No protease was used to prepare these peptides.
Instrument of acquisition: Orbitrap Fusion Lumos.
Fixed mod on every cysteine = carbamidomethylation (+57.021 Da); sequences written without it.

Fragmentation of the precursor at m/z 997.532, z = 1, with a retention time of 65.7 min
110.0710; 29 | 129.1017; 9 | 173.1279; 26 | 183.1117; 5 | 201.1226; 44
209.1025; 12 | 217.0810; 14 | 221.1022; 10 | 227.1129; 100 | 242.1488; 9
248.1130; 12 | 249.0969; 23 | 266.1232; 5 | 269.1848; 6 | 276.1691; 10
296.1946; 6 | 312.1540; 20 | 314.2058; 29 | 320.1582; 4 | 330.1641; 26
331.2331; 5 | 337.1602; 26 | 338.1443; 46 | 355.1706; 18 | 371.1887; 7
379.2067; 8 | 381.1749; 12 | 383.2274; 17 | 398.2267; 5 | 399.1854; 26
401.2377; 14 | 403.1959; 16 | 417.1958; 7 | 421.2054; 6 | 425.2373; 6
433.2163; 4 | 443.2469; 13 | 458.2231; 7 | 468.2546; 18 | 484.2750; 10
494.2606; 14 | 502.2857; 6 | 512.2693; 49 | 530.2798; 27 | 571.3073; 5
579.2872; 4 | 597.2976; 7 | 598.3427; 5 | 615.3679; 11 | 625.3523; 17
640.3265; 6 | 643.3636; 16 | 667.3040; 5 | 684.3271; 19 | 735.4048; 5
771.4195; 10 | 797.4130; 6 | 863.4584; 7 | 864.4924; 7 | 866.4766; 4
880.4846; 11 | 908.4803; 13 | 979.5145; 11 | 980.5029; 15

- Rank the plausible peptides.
  SLLSELQHA 99%

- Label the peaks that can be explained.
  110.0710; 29 immonium H | 129.1017; 9 ? | 173.1279; 26 a2 | 183.1117; 5 ? | 201.1226; 44 b2
209.1025; 12 y2-H2O | 217.0810; 14 int(SE) | 221.1022; 10 ? | 227.1129; 100 y2 | 242.1488; 9 int(LQ)
248.1130; 12 ? | 249.0969; 23 ? | 266.1232; 5 int(QH) | 269.1848; 6 ? | 276.1691; 10 ?
296.1946; 6 ? | 312.1540; 20 int(LSE-H2O) | 314.2058; 29 b3 | 320.1582; 4 ? | 330.1641; 26 int(LSE)
331.2331; 5 ? | 337.1602; 26 y3-H2O | 338.1443; 46 ? | 355.1706; 18 y3 | 371.1887; 7 int(ELQ)
379.2067; 8 int(LQH) | 381.1749; 12 ? | 383.2274; 17 b4-H2O | 398.2267; 5 ? | 399.1854; 26 ?
401.2377; 14 b4 | 403.1959; 16 ? | 417.1958; 7 ? | 421.2054; 6 ? | 425.2373; 6 ?
433.2163; 4 ? | 443.2469; 13 int(LLSE) | 458.2231; 7 int(SELQ) | 468.2546; 18 y4 | 484.2750; 10 ?
494.2606; 14 ? | 502.2857; 6 a5 | 512.2693; 49 b5-H2O | 530.2798; 27 b5 | 571.3073; 5 ?
579.2872; 4 y5-H2O | 597.2976; 7 y5 | 598.3427; 5 ? | 615.3679; 11 a6 | 625.3523; 17 b6-H2O
640.3265; 6 ? | 643.3636; 16 b6 | 667.3040; 5 y6-NH3 | 684.3271; 19 y6 | 735.4048; 5 ?
771.4195; 10 b7 | 797.4130; 6 y7 | 863.4584; 7 ? | 864.4924; 7 ? | 866.4766; 4 ?
880.4846; 11 a8 | 908.4803; 13 b8 | 979.5145; 11 p-H2O | 980.5029; 15 p-NH3

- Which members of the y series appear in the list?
  y2, y3, y4, y5, y6 and y7.

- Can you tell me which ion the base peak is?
  The ion at m/z 227.1129 is y2, corresponding to the last 2 residues (HA), charge 1+.